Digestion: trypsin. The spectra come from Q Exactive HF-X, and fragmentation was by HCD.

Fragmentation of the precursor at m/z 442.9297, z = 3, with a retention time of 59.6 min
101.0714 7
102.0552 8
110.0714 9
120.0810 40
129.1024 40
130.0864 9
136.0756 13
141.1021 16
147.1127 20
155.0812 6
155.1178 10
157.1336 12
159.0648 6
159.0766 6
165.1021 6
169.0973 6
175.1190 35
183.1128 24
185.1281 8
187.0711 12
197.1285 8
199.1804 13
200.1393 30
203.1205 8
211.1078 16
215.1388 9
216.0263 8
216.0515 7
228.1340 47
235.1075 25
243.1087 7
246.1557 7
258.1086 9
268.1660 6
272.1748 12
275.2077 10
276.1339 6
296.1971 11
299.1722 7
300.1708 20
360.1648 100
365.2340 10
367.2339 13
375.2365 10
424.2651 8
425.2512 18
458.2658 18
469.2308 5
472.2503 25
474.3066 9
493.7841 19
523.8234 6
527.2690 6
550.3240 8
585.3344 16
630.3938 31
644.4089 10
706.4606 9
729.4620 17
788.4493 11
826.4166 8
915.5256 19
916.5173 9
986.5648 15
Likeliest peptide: LNLAGEVGNALKK
Match probability: 99%
Elemental formula: C58H103N17O18; Calculated monoisotopic mass: 1325.7667 Da; Mass error: +0.4 ppm; Explained intensity: 35%; Cleavages seen: 7 of 12; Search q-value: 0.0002; Neutral mass: 1325.767 Da; Order taken from the database: L1-N2, G5-E6, G8-L11
Annotation:
imm. E	102.06
y(1)-H2O	129.10
y(1)-NH3	130.09
y(1)	147.11
a(2)	200.14
b(2)-NH3	211.11
b(2)	228.13
internal-GNA	243.11
internal-AGE	258.11
y(2)	275.21
internal-NLA	299.17
y(7)++	365.23
y(9)++	458.27
y(10)++	493.78
y(11)++	550.32
y(6)	630.39
y(7)	729.46
y(9)	915.53
y(10)	986.56